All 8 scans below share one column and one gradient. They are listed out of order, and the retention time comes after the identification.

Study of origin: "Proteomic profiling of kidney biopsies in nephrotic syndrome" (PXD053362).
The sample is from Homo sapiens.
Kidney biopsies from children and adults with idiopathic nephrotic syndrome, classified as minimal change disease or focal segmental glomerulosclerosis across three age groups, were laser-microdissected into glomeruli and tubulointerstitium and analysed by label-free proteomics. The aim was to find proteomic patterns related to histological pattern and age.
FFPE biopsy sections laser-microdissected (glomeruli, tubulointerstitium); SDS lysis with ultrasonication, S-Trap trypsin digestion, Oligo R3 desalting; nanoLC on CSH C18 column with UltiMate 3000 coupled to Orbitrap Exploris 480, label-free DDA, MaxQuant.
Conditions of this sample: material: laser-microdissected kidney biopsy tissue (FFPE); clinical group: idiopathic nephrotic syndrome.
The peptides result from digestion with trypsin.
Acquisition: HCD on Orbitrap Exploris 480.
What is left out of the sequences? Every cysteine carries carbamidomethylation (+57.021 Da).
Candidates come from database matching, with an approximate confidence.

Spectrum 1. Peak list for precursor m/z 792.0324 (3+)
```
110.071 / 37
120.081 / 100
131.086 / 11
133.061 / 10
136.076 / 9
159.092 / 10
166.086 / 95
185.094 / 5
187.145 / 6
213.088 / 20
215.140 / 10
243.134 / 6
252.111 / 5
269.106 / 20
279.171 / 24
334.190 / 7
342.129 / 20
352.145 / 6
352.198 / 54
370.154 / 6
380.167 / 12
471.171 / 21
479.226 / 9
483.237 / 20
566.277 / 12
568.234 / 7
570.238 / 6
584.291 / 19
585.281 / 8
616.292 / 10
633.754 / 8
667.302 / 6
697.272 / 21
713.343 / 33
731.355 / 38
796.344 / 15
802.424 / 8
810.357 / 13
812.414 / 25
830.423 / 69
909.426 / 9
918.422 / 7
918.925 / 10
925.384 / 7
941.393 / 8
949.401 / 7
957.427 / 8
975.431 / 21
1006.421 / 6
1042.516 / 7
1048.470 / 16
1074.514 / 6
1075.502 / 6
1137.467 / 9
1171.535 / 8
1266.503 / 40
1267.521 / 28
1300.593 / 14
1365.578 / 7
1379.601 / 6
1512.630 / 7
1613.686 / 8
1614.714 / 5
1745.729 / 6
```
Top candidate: TIHMTFVPDEEVGGHQGMELF
Assignment confidence: 0.99
Annotation:
166.086  y1
279.171  y2
918.422  y8
975.431  y9
1074.514  y10
215.140  b2
352.198  b3
483.237  b4
584.291  b5
731.355  b6
830.423  b7
1042.516  b9
1171.535  b10
1300.593  b11
1048.470  b19^2
957.427  y9-H2O
334.190  b3-H2O
566.277  b5-H2O
713.343  b6-H2O
812.414  b7-H2O
909.426  b17-H2O^2
187.145  a2
185.094  PD-CO internal
213.088  PD internal
243.134  EL internal
252.111  GGH internal
269.106  HM internal
342.129  PDE internal
352.145  HMT-H2O internal
370.154  HMT internal
380.167  MTF internal
471.171  PDEE internal
570.238  PDEEV internal
110.071  H immonium
120.081  F immonium
tR = 74.0 min

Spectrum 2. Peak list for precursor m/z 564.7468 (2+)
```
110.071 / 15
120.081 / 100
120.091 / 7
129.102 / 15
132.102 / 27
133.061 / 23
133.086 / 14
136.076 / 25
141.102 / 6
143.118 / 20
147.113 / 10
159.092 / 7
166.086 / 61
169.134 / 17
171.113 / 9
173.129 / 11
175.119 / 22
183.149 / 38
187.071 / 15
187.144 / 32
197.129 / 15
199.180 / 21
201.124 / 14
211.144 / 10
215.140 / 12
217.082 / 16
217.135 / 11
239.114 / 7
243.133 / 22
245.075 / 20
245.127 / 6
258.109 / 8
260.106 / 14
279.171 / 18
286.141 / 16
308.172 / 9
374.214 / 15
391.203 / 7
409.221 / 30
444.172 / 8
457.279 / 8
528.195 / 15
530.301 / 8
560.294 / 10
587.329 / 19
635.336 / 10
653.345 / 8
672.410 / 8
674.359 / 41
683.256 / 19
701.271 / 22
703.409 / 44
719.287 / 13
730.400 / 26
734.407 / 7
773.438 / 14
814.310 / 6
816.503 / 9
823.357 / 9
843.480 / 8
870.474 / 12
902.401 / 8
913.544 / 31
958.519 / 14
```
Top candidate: QEGETSSMIF
Assignment confidence: 0.99
Annotation:
166.086  y1
279.171  y2
258.109  b2
444.172  b4
719.287  b7
528.195  b5-NH3
701.271  b7-H2O
120.081  F immonium
tR = 63.5 min

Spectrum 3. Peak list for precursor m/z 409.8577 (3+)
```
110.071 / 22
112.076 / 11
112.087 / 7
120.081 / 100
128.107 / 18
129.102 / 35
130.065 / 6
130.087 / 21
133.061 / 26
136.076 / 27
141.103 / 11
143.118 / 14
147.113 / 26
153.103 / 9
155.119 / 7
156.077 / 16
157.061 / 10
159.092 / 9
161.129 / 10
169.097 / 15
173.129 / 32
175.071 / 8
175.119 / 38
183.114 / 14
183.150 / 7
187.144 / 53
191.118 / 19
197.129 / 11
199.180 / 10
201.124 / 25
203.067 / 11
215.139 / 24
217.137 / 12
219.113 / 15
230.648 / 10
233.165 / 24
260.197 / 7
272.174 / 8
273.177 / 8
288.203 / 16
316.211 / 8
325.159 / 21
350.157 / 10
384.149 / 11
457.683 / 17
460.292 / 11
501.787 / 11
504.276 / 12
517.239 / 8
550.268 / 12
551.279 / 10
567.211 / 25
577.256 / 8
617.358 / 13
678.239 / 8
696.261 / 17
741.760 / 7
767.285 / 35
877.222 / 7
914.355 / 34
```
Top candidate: VTIFAEGCHGH
Assignment confidence: 0.99
Annotation:
156.077  y1
350.157  y3
567.211  y5
696.261  y6
767.285  y7
384.149  y7^2
914.355  y8
457.683  y8^2
201.124  b2
678.239  y6-H2O
183.114  b2-H2O
173.129  a2
110.071  H immonium
120.081  F immonium
tR = 33.9 min

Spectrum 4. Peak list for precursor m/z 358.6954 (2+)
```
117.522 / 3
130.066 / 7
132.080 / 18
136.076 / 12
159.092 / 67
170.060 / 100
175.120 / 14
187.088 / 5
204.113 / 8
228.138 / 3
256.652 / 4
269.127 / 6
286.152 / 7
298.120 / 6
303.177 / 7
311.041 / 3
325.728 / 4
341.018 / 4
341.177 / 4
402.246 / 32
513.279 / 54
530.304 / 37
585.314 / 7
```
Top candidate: WAGGGIR
Assignment confidence: 0.90
Annotation:
175.120  y1
402.246  y4
530.304  y6
513.279  y6-NH3
159.092  W immonium
tR = 28.2 min

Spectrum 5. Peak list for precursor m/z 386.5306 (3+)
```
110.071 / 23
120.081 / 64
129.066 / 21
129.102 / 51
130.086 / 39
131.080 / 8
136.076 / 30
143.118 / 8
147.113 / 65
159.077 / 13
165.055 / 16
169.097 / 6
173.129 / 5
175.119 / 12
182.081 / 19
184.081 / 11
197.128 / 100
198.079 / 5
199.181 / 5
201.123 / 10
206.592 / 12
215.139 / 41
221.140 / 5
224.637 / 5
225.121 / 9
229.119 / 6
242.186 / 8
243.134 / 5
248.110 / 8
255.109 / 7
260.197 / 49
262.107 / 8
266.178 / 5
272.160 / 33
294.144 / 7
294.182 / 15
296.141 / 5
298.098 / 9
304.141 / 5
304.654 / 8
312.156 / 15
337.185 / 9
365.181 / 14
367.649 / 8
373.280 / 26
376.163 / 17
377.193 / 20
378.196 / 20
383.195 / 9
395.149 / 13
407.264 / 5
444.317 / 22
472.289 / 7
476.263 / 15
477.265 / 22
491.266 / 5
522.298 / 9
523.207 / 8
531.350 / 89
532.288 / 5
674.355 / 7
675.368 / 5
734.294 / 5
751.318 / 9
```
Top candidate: PCHQIDLFK
Assignment confidence: 0.99
Annotation:
147.113  y1
294.182  y2
407.264  y3
395.149  b3
198.079  b3^2
523.207  b4
262.107  b4^2
751.318  b6
376.163  b6^2
129.102  y1-H2O
130.086  y1-NH3
734.294  b6-NH3
367.649  b6-NH3^2
110.071  H immonium
120.081  F immonium
tR = 40.6 min

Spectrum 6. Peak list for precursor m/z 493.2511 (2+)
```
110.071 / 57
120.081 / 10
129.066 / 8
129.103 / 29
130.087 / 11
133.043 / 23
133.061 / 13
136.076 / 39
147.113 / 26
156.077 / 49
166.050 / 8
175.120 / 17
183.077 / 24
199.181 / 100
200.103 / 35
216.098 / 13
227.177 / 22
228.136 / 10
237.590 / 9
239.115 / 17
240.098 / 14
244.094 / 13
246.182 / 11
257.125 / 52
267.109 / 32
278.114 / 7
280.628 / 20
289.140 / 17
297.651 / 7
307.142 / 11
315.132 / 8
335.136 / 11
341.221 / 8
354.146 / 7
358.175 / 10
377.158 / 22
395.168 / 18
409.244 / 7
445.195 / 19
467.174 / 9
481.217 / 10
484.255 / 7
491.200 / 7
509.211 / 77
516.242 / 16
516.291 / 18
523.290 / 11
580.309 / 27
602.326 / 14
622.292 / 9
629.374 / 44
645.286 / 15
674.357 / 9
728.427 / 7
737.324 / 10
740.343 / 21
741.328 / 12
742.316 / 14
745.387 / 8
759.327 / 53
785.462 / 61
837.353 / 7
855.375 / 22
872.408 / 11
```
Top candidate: LLNEASTTH
Assignment confidence: 0.99
Annotation:
156.077  y1
257.125  y2
358.175  y3
516.242  y5
645.286  y6
759.327  y7
872.408  y8
227.177  b2
341.221  b3
239.115  y2-H2O
741.328  y7-H2O
855.375  y8-NH3
523.290  b5-H2O
199.181  a2
484.255  precursor-H2O^2
315.132  NEA internal
110.071  H immonium
tR = 28.0 min

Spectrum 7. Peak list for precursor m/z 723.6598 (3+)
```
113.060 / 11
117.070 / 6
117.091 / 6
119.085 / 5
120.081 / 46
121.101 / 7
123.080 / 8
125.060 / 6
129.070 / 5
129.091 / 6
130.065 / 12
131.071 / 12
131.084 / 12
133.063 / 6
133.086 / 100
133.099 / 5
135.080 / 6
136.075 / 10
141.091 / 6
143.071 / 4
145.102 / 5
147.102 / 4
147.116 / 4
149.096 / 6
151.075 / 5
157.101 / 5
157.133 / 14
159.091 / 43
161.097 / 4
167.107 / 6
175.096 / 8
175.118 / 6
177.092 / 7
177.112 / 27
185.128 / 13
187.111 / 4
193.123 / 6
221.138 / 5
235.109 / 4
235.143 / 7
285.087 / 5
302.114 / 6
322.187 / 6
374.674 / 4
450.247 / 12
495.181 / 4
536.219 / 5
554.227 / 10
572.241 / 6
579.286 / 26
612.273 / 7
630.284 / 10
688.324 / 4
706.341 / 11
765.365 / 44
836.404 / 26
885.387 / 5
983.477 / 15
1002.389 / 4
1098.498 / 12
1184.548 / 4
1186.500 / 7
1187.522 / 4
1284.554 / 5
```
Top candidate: AIAQGGEEEWDFAWEQFR
Assignment confidence: 0.99
Annotation:
175.118  y1
322.187  y2
450.247  y3
579.286  y4
765.365  y5
836.404  y6
983.477  y7
1098.498  y8
185.128  b2
885.387  b9
1186.500  b11
374.674  y5-NH3^2
157.133  a2
120.081  F immonium
159.091  W immonium
tR = 75.6 min

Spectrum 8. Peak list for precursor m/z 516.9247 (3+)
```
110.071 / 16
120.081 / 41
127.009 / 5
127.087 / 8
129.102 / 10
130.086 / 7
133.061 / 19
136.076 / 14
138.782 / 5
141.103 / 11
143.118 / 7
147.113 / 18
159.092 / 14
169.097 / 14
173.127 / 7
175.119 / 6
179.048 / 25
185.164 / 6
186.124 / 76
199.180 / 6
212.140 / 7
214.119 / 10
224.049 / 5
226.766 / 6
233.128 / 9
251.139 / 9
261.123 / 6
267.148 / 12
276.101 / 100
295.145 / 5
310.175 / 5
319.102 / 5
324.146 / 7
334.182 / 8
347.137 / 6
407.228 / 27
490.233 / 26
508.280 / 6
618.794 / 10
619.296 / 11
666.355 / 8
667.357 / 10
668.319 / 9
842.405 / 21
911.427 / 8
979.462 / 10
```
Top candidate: NVVAWHGNYTPYK
Assignment confidence: 0.99
Annotation:
147.113  y1
310.175  y2
407.228  y3
508.280  y4
842.405  y7
979.462  y8
490.233  y8^2
618.794  y10^2
668.319  y11^2
214.119  b2
129.102  y1-H2O
130.086  y1-NH3
186.124  a2
233.128  PY-CO internal
261.123  PY internal
324.146  WH internal
110.071  H immonium
136.076  Y immonium
159.092  W immonium
619.296  y10^2+i
tR = 45.8 min